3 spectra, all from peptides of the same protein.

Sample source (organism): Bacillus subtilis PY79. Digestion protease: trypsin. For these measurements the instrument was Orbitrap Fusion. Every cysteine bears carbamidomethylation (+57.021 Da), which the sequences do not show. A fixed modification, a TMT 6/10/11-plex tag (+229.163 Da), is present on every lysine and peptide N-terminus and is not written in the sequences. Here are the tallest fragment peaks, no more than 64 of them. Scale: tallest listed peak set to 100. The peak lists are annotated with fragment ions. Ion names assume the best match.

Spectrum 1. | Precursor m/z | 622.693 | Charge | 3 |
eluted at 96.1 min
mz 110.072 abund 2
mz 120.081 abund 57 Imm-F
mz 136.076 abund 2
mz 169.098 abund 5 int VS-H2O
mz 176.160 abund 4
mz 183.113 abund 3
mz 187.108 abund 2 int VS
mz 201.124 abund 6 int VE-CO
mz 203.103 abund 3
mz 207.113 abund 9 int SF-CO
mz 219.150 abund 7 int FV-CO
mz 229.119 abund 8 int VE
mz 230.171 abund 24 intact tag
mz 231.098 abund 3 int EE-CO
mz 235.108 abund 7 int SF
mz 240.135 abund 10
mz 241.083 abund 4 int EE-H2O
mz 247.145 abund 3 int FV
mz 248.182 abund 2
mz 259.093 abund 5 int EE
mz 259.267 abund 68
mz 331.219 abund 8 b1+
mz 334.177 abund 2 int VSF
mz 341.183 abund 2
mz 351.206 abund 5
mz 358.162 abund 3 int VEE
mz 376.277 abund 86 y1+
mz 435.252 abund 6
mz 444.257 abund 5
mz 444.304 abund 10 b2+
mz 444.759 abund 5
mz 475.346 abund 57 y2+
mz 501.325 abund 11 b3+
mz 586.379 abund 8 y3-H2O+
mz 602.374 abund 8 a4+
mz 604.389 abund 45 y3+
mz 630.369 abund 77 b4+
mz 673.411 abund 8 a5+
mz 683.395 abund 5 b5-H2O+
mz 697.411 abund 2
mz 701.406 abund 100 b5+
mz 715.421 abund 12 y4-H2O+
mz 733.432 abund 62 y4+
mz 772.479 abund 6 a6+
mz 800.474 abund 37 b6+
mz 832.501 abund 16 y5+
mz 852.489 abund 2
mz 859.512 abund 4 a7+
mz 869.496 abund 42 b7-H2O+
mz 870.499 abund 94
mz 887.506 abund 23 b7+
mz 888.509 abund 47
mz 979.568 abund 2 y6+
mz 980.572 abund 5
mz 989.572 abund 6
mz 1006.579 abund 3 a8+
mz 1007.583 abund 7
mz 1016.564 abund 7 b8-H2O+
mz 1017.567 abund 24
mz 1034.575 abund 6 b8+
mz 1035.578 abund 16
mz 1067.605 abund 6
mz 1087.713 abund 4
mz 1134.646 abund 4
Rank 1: TLGEAVSFVEEVK
Probability: 0.99
Next best: n/a

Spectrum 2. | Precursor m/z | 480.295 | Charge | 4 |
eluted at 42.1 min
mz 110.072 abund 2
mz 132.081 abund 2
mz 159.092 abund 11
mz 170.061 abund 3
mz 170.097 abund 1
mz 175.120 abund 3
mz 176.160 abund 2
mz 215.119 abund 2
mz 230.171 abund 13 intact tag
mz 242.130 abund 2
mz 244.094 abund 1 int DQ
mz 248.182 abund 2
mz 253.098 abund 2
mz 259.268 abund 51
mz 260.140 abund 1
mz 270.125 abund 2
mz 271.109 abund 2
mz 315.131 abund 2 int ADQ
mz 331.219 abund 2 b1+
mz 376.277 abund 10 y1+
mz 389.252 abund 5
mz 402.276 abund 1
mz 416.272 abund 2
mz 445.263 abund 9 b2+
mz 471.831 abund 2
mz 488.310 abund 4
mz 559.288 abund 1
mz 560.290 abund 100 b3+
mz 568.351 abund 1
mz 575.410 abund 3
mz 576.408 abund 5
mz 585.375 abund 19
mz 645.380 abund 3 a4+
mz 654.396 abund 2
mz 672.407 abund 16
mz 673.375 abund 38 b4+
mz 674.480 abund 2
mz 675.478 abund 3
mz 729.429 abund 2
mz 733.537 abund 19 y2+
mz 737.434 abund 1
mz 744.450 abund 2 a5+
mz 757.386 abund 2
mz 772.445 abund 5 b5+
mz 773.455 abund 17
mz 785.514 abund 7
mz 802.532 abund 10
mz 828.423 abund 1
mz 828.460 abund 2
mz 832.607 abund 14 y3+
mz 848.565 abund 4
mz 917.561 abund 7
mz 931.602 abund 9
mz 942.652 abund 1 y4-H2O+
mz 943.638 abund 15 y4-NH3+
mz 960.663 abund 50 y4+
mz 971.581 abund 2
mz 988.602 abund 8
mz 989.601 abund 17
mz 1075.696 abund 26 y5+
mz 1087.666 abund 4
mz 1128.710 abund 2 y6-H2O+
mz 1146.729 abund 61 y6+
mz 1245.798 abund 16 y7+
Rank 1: TNDLVADQVKK
Probability: 0.99
Next best: n/a

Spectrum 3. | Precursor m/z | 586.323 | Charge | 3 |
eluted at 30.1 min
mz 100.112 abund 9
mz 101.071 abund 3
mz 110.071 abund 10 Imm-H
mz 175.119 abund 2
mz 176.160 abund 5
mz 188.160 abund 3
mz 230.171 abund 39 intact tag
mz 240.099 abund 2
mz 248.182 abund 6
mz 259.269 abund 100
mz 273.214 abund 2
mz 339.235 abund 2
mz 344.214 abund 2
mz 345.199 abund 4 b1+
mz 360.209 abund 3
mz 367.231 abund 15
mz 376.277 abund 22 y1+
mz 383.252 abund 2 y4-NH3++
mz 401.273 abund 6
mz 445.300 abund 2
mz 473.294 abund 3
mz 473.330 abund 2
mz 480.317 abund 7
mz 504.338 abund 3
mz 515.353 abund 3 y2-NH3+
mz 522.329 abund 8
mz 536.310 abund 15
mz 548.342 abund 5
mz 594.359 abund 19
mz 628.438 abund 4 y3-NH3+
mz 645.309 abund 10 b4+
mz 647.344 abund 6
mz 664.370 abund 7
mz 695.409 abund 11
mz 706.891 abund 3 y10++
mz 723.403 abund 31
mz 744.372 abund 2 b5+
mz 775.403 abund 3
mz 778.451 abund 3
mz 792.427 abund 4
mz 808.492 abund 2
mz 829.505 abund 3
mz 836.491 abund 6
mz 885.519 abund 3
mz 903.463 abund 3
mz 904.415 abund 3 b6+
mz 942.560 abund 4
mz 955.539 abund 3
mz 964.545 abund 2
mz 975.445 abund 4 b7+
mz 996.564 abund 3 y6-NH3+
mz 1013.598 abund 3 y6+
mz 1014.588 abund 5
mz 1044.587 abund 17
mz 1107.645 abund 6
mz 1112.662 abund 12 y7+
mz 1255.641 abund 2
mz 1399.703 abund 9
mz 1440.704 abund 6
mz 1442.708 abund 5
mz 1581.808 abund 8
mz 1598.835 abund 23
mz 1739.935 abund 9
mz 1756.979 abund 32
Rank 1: DANDVCAHIRK
Probability: 0.90
Next best: n/a
Likely also present: HLNELQQQCK, charge 3, m/z 585.99; its peaks: 480.317 is b2+; 536.310 is y2+; 594.359 is b3+; 664.370 is y3+; 723.403 is b4+; 792.427 is y4+; 836.491 is b5+; 964.545 is b6+

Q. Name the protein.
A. Triosephosphate isomerase (tpiA, P27876).

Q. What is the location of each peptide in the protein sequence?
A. TLGEAVSFVEEVK (15-27), TNDLVADQVKK (139-149), DANDVCAHIRK (182-192).

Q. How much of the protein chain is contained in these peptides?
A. Of 253 residues, they cover 35 (14%).